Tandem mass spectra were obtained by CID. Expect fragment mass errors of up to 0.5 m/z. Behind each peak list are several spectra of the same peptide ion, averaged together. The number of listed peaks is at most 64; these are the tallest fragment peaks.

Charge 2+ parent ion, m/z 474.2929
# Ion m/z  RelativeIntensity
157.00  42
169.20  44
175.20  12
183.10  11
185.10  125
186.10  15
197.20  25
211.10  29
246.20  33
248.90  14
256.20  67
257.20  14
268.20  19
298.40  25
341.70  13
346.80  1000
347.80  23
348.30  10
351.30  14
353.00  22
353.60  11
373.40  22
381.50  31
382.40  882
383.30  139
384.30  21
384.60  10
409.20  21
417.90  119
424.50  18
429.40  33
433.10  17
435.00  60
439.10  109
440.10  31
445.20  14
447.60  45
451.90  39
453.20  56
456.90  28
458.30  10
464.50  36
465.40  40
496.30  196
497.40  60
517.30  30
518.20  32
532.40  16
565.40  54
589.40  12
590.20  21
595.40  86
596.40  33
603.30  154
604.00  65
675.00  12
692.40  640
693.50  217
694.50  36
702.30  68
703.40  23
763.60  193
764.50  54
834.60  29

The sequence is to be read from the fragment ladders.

The 2+ precursor at m/z 474.2929 corresponds to a neutral mass of 946.571 Da.

Start at 19.018 (water plus a proton) and follow the y series from the C-terminus:
y2 246.20: +227.18 = a gap that may be A + R, or K/Q + V, or L/I + N (this step gives no order)
y4 496.30: +250.10 = a gap that may be C + F, or C + M(+15.99), or H + L/I, or S + Y (this step gives no order)
y5 595.40: +99.10 = V
y6 692.40: +97.00 = P
y7 763.60: +71.20 = A
y8 834.60: +71.00 = A
Difference between MH+ and the last y ion: 112.98 = L/I

b series, read from the N-terminus, beginning at a proton (1.007):
b2 185.10: +184.09 = a gap that may be A + L/I, or P + S (this step gives no order)
b3 256.20: +71.10 = A
b ion 565.40: +309.20 = a gap that this step does not resolve
From the last b ion to the whole peptide (MH+, less water): 364.17 = a gap that this step does not resolve

The complement of y 496.30 lies 113.11 from b 565.40: L/I
The complement of y 246.20 lies 136.99 from b 565.40: H

The steps fix LAAPVLH<227.18>, where a mass stands for residues that they leave open. Read L as L or I.

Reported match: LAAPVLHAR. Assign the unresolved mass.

- AR: calculated 227.138, observed 227.18
Calculated mass 946.571 Da; observed 946.571 Da.

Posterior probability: 0.99
What each peak is:
  185.10 b2
  246.20 y2
  256.20 b3
  346.80 y6++
  382.40 y7++
  417.90 y8++
  465.40 precursor-H2O++
  496.30 y4
  497.40 y4 iso1
  565.40 b6
  595.40 y5
  596.40 y5 iso1
  692.40 y6
  693.50 y6 iso1
  763.60 y7
  764.50 y7 iso1
  834.60 y8